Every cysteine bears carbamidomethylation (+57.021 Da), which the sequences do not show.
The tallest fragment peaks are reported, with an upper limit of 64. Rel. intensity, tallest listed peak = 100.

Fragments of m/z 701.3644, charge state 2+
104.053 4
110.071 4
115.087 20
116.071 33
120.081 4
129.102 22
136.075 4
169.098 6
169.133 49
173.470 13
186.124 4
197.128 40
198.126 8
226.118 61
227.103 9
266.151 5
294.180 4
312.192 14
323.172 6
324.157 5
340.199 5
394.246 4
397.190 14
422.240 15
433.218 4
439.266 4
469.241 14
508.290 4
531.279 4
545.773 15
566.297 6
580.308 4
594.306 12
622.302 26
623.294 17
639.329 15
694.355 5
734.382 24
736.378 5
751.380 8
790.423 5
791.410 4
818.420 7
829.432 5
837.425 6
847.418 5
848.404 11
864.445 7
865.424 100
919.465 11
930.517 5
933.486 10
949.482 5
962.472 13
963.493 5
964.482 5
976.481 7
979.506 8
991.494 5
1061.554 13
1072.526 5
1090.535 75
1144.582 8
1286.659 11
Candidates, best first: {"GGKPEPPAMPQPVP": 0.99}
Precursor error: +1.4 ppm; Matched intensity: 66%; Bonds covered: 9 of 13; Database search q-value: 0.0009; Source protein: Small ribosomal subunit protein uS3 (Rps3, P62908); Location: 228-241; Organism: Mus musculus
Assignments: 116.07 -> y1, 312.19 -> y3, 933.49 -> y9, 340.20 -> b4, 469.24 -> b5, 566.30 -> b6, 734.38 -> b8, 865.42 -> b9, 433.22 -> b9(2+), 962.47 -> b10, 1090.54 -> b11, 545.77 -> b11(2+), 594.31 -> b12(2+), 1286.66 -> b13, 197.13 -> y2-H2O, 294.18 -> y3-H2O, 422.24 -> y4-H2O, 226.12 -> b3-NH3, 323.17 -> b4-NH3, 847.42 -> b9-H2O, 848.40 -> b9-NH3, 1072.53 -> b11-H2O, 837.43 -> a9, 169.10 -> int(PA), 186.12 -> int(GK), 227.10 -> int(PE), 266.15 -> int(PPA), 324.16 -> int(PEP), 397.19 -> int(PPAM), 622.30 -> int(PPAMPQ), 104.05 -> M immonium

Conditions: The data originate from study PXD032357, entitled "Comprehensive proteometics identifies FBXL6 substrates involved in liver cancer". The biological material was derived from Mus musculus. The digesting enzyme was trypsin. MS instrument: Orbitrap Fusion | fragmentation: HCD.